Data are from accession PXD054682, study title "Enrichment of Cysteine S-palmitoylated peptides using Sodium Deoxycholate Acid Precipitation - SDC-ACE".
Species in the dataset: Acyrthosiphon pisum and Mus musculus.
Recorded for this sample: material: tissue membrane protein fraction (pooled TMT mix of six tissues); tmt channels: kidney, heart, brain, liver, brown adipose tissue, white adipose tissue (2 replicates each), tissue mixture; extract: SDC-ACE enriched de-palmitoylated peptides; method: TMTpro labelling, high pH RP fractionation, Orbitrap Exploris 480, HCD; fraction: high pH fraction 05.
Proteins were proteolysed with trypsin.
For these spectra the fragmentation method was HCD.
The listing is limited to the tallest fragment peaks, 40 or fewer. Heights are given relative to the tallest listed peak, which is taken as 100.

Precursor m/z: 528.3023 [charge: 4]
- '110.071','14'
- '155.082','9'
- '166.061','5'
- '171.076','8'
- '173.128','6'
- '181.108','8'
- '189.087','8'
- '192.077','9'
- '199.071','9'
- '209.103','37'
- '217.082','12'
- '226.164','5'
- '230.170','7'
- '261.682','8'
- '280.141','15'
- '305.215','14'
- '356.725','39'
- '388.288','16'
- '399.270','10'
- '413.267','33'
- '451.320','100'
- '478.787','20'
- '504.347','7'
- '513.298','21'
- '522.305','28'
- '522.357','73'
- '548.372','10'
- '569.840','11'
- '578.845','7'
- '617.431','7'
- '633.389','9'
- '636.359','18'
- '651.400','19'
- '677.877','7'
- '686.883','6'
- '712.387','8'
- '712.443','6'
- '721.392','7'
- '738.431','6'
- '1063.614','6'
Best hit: AHAK(+304.21)IMSIDTSEAK(+304.21)
Reliability: 99%
Theoretical neutral mass: 2109.1749 Da
Precursor error: +2.4 ppm
Explained intensity: 86%
Cleavages seen: 12 of 13
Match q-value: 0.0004
Species: Mus musculus
Observed mass: 2109.180 Da
Stretches of unproven order: A1-H2
Explained peaks: imm(H) = 110.071, internal TS-H2O = 171.076, a2 = 181.108, internal TS = 189.087, internal DT-H2O = 199.071, b2 = 209.103, internal DT = 217.082, y1++ = 226.164, y2++ = 261.682, b3 = 280.141, whole tag = 305.215, b4++ = 356.725, b5++ = 413.267, y1 = 451.320, b6++ = 478.787, y2-H2O = 504.347, b7-H2O++ = 513.298, b7++ = 522.305, y2 = 522.357, b8-H2O++ = 569.840, b8++ = 578.845, internal AK(+304.21)I = 617.431, y3-H2O = 633.389, b9++ = 636.359, y3 = 651.400, b10-H2O++ = 677.877, b10++ = 686.883, b4 = 712.443, y4 = 738.431